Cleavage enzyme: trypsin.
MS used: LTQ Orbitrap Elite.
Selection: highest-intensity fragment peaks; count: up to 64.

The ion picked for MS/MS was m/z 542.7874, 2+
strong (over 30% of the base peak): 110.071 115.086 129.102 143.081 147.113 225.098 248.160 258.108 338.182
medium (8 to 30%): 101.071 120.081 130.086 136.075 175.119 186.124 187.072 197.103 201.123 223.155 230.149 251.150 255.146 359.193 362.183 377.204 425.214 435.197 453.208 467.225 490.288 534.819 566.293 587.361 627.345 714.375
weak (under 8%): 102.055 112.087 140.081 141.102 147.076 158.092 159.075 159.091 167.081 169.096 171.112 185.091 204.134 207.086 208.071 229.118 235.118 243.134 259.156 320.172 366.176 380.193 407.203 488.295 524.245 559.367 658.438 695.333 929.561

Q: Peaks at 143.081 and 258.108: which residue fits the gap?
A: It works out to 115.027, which fits aspartate (D) (residue mass 115.027).

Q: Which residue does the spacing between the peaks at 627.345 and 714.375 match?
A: Spacing 87.030 -> serine (S), residue mass 87.032.

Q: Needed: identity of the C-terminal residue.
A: Lysine (K)

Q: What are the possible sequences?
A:
1) AADLSHIETK 0.99

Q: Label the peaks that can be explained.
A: 110.071 (imm. H), 115.086 (a2), 143.081 (b2), 129.102 (y1-H2O), 225.098 (int. SH), 258.108 (b3), 338.182 (int. LSH), 147.113 (y1), 248.160 (y2), 130.086 (y1-NH3), 201.123 (int. LS), 223.155 (int. HI-CO), 453.208 (int. DLSH), 359.193 (y3-H2O), 251.150 (int. HI), 714.375 (y6), 467.225 (int. SHIE), 627.345 (y5), 490.288 (y4), 197.103 (int. SH-CO), 362.183 (int. HIE-H2O), 377.204 (y3), 230.149 (y2-H2O), 187.072 (int. AD), 320.172 (int. LSH-H2O), 229.118 (int. DL), 243.134 (int. IE), 102.055 (imm. E), 380.193 (int. HIE), 159.075 (int. AD-CO), 207.086 (int. SH-H2O)

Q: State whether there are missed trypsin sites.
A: Count: 0.

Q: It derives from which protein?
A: Malate dehydrogenase (CSKR_103326, A0A8T1MUI6, Clonorchis sinensis), residues 66 to 75 (shared; other genes: 2).

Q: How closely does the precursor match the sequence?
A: Calculation gives m/z 542.7853, hence an error of +3.9 ppm.